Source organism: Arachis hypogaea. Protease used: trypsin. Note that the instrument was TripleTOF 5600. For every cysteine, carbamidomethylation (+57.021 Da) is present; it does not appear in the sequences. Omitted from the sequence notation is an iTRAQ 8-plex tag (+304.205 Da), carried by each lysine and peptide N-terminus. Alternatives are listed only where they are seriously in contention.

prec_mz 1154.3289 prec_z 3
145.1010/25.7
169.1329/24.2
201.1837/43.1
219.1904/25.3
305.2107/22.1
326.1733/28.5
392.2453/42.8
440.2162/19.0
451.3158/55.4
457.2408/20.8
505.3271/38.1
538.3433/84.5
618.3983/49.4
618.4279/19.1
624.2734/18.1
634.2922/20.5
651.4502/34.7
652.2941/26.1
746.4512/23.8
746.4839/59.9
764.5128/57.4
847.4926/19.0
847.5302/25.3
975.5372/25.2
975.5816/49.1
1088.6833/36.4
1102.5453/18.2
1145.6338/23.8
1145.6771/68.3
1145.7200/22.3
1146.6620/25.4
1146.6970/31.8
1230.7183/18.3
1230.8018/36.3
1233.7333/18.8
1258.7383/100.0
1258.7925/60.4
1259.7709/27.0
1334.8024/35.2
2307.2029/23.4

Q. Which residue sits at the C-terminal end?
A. K = lysine.

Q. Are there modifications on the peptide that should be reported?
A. No, none.

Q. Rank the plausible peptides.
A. SIIQTQLGIPVENQTLSTNQNLLLSK
Chance of being right: 99%
Not ruled out: -

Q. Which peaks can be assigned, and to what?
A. 305.2107 is cleaved tag, 326.1733 is internal-PVE, 392.2453 is b1, 440.2162 is internal-PVEN, 451.3158 is y1, 457.2408 is internal-NQTL, 505.3271 is b2, 538.3433 is y2, 618.3983 is b3, 651.4502 is y3, 746.4839 is b4, 764.5128 is y4, 847.5302 is b5, 975.5816 is b6, 1088.6833 is b7, 1145.6771 is b8, 1146.6620 is b8 isotope, 1146.6970 is b8 isotope, 1233.7333 is y8, 1258.7925 is b9, 1334.8024 is y9

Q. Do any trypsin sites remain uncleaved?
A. No missed cleavages.

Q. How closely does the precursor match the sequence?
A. The m/z calculates to 1154.3327, so the error is -3.3 ppm.

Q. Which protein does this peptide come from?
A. MPN domain-containing protein (Ahy_B06g080449, A0A444YHY9), residues 28 to 53 (shared; other genes: 1).

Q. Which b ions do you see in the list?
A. b1, b2, b3, b4, b5, b6, b7, b8 and b9.